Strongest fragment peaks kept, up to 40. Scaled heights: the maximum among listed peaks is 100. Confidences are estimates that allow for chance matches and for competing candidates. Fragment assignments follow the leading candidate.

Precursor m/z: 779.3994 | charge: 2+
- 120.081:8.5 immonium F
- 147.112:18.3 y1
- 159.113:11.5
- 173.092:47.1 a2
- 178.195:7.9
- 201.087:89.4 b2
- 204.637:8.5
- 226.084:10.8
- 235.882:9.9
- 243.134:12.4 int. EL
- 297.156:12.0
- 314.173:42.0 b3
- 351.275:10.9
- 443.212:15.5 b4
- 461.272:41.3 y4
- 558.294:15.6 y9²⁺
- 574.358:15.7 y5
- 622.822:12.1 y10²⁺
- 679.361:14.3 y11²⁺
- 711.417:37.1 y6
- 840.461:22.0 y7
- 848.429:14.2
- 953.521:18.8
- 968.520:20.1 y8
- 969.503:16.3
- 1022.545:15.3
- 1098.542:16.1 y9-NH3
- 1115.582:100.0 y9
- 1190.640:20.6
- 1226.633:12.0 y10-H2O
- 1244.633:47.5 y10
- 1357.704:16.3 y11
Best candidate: AELEFQEHLNSLK, confident, 99%
Mods: none
Monoisotopic mass: 1556.7835 Da
Error: +0.5 ppm
Share of listed intensity explained: 79%
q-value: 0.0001
Order taken from the database: A1-E2, N10-L12

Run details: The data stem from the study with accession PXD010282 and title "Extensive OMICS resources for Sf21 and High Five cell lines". Species listed for the study: Spodoptera frugiperda and Trichoplusia ni. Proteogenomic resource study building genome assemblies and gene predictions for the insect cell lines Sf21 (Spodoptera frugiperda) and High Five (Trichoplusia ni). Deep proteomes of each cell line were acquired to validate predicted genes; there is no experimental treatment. Sample details: strain: High Five; material: cells; extract: tryptic peptides, high pH reversed-phase prefractionated; method: MaxQuant Andromeda peak list, HCD FTMS. Digestion was done with trypsin. Processing: isotope clusters collapsed and converted to charge 1; other peaks left as measured.